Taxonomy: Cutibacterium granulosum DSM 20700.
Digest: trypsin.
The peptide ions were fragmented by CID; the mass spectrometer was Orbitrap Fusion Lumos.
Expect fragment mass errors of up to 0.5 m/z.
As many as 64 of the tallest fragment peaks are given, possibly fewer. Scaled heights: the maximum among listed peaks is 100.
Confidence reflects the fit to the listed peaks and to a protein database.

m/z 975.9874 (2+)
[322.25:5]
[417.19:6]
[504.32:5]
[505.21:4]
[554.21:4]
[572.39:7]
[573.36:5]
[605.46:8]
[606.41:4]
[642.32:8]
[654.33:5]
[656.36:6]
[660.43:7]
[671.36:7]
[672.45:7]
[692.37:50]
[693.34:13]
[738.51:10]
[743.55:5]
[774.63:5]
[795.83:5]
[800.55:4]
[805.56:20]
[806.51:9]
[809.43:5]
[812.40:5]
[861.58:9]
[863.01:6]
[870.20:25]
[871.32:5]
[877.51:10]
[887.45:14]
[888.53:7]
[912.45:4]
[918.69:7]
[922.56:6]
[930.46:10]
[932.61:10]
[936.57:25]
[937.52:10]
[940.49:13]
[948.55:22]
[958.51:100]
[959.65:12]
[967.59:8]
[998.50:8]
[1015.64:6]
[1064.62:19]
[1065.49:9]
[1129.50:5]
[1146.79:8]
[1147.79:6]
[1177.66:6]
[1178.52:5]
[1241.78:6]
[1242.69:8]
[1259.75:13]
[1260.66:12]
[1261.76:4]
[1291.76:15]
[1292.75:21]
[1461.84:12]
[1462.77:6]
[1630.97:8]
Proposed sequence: AMASEGINLQMISTSEIR
Conf.: 0.99
Also possible: n/a
Formula: C80H139N23O29S2 | Precursor mass error: +2.7 ppm | Cleavages seen: 11 of 17 | Order not fixed by the main ion series: M2-E5, G6-I7, E16-R18
Peak labels:
y3: 417.19
y4: 504.32
y5: 605.46
y5 isotope: 606.41
b7-H2O: 642.32
b7: 660.43
y6: 692.37
y6 isotope: 693.34
y7: 805.56
y7 isotope: 806.51
b9: 887.45
b9 isotope: 888.53
y8-H2O: 918.69
y8: 936.57
y8 isotope: 937.52
y17++: 940.49
b10-NH3: 998.50
b10: 1015.64
y9: 1064.62
y9 isotope: 1065.49
b11-NH3: 1129.50
y10: 1177.66
y10 isotope: 1178.52
b12-H2O: 1241.78
b12-NH3: 1242.69
b12: 1259.75
b12 isotope: 1260.66
y11: 1291.76
y13: 1461.84
y13 isotope: 1462.77